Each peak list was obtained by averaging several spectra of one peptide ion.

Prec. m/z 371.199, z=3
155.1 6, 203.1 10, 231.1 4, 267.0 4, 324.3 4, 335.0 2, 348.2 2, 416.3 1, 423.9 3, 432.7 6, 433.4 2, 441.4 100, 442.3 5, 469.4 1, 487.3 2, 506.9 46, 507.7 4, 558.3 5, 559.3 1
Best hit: VMWHAAQIR (99%)
Modified residues: none; Elemental formula: C50H78N16O11S; Theoretical neutral mass: 1110.5757 Da; Matched intensity: 83%; Bonds covered: 6 of 8; Protein match: Glutathione reductase (gor, P06715); Protein positions: 52-60
Ions assigned: 416.3 = y3 | 487.3 = y4 | 558.3 = y5 | 348.2 = y6(2+) | 441.4 = y7(2+) | 506.9 = y8(2+) | 231.1 = b2 | 203.1 = a2 | 559.3 = y5 isotope

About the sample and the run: The specimen is from Escherichia coli. Peptide fragmentation: CID. MS2 resolution: low (0.5 m/z tolerance).